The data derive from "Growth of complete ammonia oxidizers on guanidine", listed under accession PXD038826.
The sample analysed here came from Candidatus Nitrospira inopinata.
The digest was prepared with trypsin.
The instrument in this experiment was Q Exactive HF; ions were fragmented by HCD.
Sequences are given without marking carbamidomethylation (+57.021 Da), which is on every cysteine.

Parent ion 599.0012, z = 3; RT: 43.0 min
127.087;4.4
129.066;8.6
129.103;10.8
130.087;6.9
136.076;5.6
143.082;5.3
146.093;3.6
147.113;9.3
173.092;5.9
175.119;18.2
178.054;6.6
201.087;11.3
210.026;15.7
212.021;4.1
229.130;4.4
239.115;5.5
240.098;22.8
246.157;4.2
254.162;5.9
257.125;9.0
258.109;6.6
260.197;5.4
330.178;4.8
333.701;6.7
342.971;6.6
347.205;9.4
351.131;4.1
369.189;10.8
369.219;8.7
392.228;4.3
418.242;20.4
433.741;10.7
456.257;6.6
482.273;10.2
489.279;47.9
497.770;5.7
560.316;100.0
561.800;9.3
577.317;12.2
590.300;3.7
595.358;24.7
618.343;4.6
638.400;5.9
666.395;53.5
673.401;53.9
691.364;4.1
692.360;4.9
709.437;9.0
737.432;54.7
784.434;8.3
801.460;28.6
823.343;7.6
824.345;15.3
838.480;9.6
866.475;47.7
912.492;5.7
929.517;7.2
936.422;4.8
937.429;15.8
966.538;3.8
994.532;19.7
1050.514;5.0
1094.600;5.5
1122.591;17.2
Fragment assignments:
175.119 → y_1
246.157 → y_2
347.205 → y_3
418.242 → y_4
489.279 → y_5
560.316 → y_6
673.401 → y_7
801.460 → y_8
929.517 → y_9
254.162 → b_2
369.189 → b_3
482.273 → b_4
595.358 → b_5
666.395 → b_6
333.701 → b_6(2+)
737.432 → b_7
369.219 → b_7(2+)
866.475 → b_8
433.741 → b_8(2+)
994.532 → b_9
497.770 → b_9(2+)
1122.591 → b_10
561.800 → b_10(2+)
618.343 → b_11(2+)
229.130 → y_2-NH3
330.178 → y_3-NH3
784.434 → y_8-NH3
392.228 → y_8-H2O(2+)
912.492 → y_9-NH3
456.257 → y_9-H2O(2+)
638.400 → a_6
709.437 → a_7
838.480 → a_8
966.538 → a_9
1094.600 → a_10
143.082 → int. AA
173.092 → int. AT
201.087 → int. AE
240.098 → int. EQ-H2O
257.125 → int. QQ
258.109 → int. EQ
Proposed sequence: RPDLLAAEQQLAAATAR, confident
Modified residues: none | Elemental formula: C76H131N25O25 | Calculated mass: 1793.9748 Da | Precursor error: +3.9 ppm | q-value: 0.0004 | Taxon: Candidatus Nitrospira | Residues the ladder does not order: R1-P2